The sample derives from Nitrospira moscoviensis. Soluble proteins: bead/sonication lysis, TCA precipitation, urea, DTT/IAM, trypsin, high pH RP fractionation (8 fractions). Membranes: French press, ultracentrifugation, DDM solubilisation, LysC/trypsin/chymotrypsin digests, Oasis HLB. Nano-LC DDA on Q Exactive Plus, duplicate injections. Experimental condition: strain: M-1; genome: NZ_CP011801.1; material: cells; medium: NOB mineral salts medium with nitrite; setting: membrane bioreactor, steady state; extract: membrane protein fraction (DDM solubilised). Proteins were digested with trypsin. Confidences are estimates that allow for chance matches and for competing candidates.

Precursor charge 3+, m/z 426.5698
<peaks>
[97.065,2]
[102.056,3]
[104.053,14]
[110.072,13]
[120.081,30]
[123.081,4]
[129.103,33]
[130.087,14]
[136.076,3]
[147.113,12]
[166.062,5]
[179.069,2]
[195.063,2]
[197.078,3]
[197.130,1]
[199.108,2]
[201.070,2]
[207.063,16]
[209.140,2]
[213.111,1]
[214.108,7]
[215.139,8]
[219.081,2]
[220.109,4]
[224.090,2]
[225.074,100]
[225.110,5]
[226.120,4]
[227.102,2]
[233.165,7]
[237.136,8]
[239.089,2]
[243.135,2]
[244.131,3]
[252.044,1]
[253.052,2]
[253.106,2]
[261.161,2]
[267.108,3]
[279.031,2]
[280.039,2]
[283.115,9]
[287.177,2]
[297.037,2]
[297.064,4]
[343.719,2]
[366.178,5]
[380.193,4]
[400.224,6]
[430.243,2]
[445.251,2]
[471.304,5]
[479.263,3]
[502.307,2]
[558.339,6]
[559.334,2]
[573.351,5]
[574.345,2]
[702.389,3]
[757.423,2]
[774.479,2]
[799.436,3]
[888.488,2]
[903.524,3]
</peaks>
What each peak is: 147.113 y1 +K, 502.307 y5, 573.351 y6 +A, 287.177 y6^2, 702.389 y7 +E, 799.436 y8 +P, 400.224 y8^2, 237.136 b2 +VH, 366.178 b3 +E, 479.263 b4 +I, 129.103 y1-H2O, 130.087 y1-NH3, 209.140 a2, 102.056 imm. E, 110.072 imm. H
Peptide: VHEIPEAGRAAK, probability 99%
Modified residues: none
Molecular formula: C55H92N18O17
Calculated mass: 1276.6888 Da
Bonds covered: 7 of 11